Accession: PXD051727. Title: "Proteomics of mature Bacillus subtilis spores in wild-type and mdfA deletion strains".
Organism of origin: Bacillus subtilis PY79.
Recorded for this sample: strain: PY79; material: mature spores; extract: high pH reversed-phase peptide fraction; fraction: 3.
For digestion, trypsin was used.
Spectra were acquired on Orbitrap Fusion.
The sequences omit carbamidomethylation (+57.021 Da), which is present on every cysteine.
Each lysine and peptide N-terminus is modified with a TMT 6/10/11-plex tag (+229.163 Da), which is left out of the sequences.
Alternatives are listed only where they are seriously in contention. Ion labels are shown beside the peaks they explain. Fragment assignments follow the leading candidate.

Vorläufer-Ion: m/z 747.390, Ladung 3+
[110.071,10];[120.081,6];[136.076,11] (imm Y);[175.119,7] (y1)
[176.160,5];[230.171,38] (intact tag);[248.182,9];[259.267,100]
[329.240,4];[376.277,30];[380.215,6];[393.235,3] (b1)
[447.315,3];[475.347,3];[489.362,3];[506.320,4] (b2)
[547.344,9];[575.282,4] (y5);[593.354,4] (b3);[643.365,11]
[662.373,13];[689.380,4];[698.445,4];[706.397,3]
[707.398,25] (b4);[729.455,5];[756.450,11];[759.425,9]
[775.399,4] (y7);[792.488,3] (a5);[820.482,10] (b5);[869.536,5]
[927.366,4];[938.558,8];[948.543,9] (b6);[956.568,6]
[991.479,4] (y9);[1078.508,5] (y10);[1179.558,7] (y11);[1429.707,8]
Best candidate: YISNIQITSSESLGVEDR (high)
PTMs: only the fixed ones
Elemental formula: C93[13C]4H159N24[15N]O35
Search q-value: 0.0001
Source protein: Glucose-6-phosphate 1-dehydrogenase (zwf, P54547)